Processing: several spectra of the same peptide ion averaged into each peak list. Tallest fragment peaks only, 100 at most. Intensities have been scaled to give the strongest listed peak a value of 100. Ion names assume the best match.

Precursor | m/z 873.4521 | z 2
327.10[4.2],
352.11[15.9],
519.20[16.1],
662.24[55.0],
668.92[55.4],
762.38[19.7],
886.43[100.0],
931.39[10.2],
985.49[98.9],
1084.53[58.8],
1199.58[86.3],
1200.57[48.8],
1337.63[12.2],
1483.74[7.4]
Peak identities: y9 = 886.43; y10 +V = 985.49; y11 +V = 1084.53; y12 +D = 1199.58; y13^2 +H = 668.92; y14 +F = 1483.74; b5 = 662.24; b8 +VVA = 931.39; y3-H2O = 327.10; a4 = 519.20; y12 M+1 = 1200.57
Best hit: VYFHDVVAGTNPTAVR (prob. 0.90)
Modifications: none; Chemical formula: C79H120N22O23; Matched intensity: 92%; Bonds covered: 7 of 15; Order taken from the database: V1-Y2, G9-R16

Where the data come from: Source species: Zea mays. Fragmentation was carried out by HCD. MS2 resolution: low (0.5 m/z tolerance).